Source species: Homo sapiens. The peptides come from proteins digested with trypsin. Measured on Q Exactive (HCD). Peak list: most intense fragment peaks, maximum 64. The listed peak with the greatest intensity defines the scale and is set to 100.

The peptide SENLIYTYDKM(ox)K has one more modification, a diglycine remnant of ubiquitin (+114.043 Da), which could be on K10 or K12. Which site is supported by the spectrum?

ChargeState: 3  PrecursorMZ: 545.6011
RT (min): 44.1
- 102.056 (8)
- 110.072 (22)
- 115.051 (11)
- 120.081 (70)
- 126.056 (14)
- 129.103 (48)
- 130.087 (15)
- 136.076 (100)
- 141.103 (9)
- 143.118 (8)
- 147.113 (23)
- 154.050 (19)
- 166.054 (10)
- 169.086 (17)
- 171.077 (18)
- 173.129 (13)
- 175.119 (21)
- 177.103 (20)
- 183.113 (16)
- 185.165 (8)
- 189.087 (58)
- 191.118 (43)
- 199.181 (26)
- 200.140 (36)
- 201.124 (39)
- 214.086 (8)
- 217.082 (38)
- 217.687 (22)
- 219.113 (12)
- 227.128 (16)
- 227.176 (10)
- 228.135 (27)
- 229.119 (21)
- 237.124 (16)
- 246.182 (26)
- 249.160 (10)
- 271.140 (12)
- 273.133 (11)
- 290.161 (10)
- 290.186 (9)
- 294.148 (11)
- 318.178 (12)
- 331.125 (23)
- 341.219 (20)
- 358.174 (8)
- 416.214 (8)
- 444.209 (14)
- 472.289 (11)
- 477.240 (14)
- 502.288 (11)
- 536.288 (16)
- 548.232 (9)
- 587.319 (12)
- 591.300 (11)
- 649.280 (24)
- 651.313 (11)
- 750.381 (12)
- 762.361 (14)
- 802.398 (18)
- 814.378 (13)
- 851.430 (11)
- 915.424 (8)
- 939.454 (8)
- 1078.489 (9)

The modification resides on K10; written in full, SENLIYTYDK(gg)M(ox)K. The observation of y1 at 147.113 and y2 at 294.148 is consistent with K10 and inconsistent with K12.

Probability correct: 0.90
Annotated peaks: 102.06 (imm. E), 129.10 (y1-H2O), 130.09 (y1-NH3), 136.08 (imm. Y), 147.11 (y1), 189.09 (a2), 217.08 (b2), 294.15 (y2), 331.13 (b3), 341.22 (NLI internal), 416.21 (a4), 444.21 (b4), 472.29 (y3-CH4SO), 536.29 (y3), 587.32 (y4-CH4SO), 651.31 (y4), 750.38 (y5-CH4SO), 814.38 (y5), 851.43 (y6-CH4SO), 915.42 (y6), 1078.49 (y7)